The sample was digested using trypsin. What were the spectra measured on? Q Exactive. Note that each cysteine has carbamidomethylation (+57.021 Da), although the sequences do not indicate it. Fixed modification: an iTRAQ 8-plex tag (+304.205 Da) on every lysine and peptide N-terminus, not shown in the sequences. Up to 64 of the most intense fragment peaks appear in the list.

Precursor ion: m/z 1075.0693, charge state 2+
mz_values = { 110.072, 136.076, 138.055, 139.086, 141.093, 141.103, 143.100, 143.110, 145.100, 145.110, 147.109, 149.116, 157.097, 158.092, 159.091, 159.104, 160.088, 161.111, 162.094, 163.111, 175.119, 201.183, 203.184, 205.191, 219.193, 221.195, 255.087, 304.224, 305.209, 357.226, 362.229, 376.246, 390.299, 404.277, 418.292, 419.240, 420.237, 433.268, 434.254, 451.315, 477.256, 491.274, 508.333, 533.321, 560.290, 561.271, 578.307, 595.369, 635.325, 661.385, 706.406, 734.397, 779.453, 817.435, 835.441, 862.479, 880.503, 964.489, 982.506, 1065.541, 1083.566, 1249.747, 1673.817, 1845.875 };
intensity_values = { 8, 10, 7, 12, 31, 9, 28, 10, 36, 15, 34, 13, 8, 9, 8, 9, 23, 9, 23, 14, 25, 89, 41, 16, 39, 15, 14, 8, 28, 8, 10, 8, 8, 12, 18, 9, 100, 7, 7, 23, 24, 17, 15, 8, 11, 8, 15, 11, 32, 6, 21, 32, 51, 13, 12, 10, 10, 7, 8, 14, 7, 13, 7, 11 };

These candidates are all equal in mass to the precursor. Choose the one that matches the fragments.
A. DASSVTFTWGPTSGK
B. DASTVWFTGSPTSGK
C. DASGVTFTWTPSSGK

C
Matched b and y ions per candidate: 6 for A, 8 for B and 13 for C.

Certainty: secure, 99%
Fragment annotation:
m/z 451.315: y1
m/z 508.333: y2
m/z 595.369: y3
m/z 779.453: y5
m/z 880.503: y6
m/z 420.237: b1
m/z 491.274: b2
m/z 578.307: b3
m/z 635.325: b4
m/z 734.397: b5
m/z 835.441: b6
m/z 982.506: b7
m/z 1083.566: b8
m/z 862.479: y6-H2O
m/z 560.290: b3-H2O
m/z 817.435: b6-H2O
m/z 964.489: b7-H2O
m/z 1065.541: b8-H2O
m/z 706.406: a5
m/z 159.091: imm(W)
m/z 305.209: cleaved tag